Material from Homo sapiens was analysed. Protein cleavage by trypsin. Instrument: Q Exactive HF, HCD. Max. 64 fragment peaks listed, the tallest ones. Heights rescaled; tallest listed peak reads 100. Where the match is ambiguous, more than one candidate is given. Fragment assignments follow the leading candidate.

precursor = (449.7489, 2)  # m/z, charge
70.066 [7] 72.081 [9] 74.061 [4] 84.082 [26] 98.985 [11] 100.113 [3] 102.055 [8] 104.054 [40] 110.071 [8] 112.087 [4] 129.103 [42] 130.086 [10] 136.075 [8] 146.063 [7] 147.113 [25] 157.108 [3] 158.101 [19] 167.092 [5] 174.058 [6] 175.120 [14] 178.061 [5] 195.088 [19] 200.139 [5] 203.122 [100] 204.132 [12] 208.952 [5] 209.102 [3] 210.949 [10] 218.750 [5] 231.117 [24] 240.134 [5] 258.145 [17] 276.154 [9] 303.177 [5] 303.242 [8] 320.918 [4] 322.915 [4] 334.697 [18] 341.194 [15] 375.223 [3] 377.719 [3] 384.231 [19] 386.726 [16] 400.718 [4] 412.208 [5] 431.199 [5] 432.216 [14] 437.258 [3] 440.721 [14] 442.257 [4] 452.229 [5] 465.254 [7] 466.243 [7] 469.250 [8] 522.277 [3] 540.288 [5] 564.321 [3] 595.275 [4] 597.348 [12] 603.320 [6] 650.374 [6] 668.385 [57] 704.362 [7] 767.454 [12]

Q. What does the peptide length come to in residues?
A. The peptide is 8 residues long.

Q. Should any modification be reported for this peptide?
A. Negative.

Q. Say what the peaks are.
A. 72.081 -> imm(V) | 84.082 -> imm(K-NH3) | 104.054 -> imm(M) | 110.071 -> imm(H) | 129.103 -> y1-H2O | 130.086 -> y1-NH3 | 147.113 -> y1 | 167.092 -> internal-HG-CO | 195.088 -> internal-HG | 200.139 -> internal-AK | 203.122 -> a2 | 204.132 -> y2 | 231.117 -> b2 | 334.697 -> y6 2+ | 341.194 -> y3 | 384.231 -> y7 2+ | 452.229 -> y4-NH3 | 469.250 -> y4 | 597.348 -> y5 | 668.385 -> y6 | 767.454 -> y7

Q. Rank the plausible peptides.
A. MVAKQHGK, 99%

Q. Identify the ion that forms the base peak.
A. That's a2 at m/z 203.122, in other words the first 2 residues (MV), charge 1+, minus CO.

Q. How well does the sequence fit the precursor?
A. Calc. m/z 449.7500, error -2.5 ppm.

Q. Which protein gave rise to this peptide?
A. Thioredoxin, mitochondrial (TXN2, Q99757), residues 103 to 110.

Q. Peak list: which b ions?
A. b2.